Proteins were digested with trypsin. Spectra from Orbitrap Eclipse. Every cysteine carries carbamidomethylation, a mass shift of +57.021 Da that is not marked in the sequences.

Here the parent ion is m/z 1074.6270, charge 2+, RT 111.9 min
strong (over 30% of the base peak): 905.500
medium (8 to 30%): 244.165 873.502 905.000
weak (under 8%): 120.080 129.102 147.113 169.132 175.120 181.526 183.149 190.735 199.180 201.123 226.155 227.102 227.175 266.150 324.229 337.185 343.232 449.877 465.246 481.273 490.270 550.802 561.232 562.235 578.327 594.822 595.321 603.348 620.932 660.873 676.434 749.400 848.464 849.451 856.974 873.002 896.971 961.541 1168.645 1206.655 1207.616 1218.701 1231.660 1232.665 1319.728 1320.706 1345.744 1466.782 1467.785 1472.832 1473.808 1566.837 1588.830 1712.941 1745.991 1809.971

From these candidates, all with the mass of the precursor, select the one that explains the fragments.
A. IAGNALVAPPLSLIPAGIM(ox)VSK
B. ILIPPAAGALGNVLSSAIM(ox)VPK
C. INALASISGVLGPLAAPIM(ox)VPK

B. Matched b and y fragment ions: 1 for A, 12 for B and 5 for C.

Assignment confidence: confident, 99%
Matched peaks: 129.102: y1-H2O | 147.113: y1 | 199.180: a2 | 226.155: y2-H2O | 227.175: b2 | 244.165: y2 | 266.150: int. PPA | 324.229: int. LIP | 337.185: int. PPAA | 343.232: y3 | 465.246: int. PPAAGA | 481.273: int. PAAGAL | 490.270: y4 | 603.348: y5 | 676.434: b7 | 848.464: y8 | 873.002: y19-CH4SO²⁺ | 905.000: y19²⁺ | 961.541: y9 | 1231.660: y12 | 1232.665: y12 M+1 | 1472.832: y15